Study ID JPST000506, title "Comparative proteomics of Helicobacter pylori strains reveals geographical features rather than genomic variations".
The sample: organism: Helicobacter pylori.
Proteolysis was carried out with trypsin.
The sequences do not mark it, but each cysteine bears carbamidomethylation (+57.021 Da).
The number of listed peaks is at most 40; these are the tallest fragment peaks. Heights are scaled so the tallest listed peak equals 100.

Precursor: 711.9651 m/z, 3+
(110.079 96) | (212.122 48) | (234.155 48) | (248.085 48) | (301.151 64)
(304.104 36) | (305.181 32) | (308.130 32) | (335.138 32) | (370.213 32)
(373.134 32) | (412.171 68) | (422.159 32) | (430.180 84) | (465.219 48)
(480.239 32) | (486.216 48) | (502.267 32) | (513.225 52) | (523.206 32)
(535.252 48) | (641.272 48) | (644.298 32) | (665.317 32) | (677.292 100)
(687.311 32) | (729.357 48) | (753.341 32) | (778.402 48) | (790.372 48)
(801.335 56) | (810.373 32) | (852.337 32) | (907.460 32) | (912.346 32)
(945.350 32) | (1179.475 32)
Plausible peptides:
1. M[+15.9949]QEYHIHNLDCPDCASK (good)
Formula: C87H132N26O31S3
Monoisotopic mass: 2132.8714 Da
Precursor error: +1.0 ppm
Share of listed intensity explained: 19%
Protein match: Cadmium, zinc and cobalt-transporting ATPase (cadA, Q59465)
Neutral mass: 2132.873 Da
Stretches of unproven order: M1-H7, N8-C11, P12-D13, A15-K17
Fragment annotation:
305.181 y3+
465.219 y4+
641.272 b5-CH4SO+
677.292 y6+
801.335 b6-NH3+
1179.475 y10+